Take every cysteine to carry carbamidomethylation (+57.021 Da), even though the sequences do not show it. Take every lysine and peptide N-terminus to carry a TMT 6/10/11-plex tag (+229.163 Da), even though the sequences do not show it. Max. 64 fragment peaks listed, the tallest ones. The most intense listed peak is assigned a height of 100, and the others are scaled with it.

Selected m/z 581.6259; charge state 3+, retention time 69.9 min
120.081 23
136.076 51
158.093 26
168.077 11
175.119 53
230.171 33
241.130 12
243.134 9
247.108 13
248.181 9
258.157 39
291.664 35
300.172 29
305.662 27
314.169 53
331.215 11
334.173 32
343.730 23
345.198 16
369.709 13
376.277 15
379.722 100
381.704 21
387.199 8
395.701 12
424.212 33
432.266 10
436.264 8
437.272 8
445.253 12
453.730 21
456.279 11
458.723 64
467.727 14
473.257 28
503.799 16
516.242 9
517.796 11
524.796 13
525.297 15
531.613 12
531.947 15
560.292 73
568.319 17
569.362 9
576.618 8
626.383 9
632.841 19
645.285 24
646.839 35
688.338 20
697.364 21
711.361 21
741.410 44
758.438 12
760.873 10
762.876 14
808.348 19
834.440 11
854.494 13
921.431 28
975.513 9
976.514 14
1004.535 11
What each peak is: 175.119 is y1 +R, 758.438 is b5, 379.722 is b5^2, 436.264 is b6^2 +L, 517.796 is b7^2 +Y, 646.839 is b9^2 +EE, 711.361 is b10^2 +E, 158.093 is y1-NH3, 258.157 is y2-CH4SO, 387.199 is y3-CH4SO, 516.242 is y4-CH4SO, 645.285 is y5-CH4SO, 808.348 is y6-CH4SO, 921.431 is y7-CH4SO, 456.279 is b2-NH3, 569.362 is b3-NH3, 626.383 is b4-NH3, 741.410 is b5-NH3, 854.494 is b6-NH3, 560.292 is parent-CH4SO^3, 136.076 is immonium Y, 230.171 is whole tag
Ranked matches:
#1 SRLGDLYEEEM[Oxidation]R (almost certain, 99%)
PTMs: oxidation on M11
Formula: C70[13C]4H120N19[15N]O26S
Monoisotopic mass: 1741.8508 Da
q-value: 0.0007
Protein's organism: Mus musculus
Observed mass: 1741.856 Da

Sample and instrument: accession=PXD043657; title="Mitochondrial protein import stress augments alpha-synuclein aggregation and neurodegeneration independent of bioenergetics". The sample derives from Mus musculus. Recorded for this sample: material: spinal cord, Triton X-100 insoluble fraction; extract: 0.5% Triton X-100 insoluble fraction. Proteins were cut into peptides with trypsin. The experiment used Orbitrap Fusion Lumos as its mass spectrometer.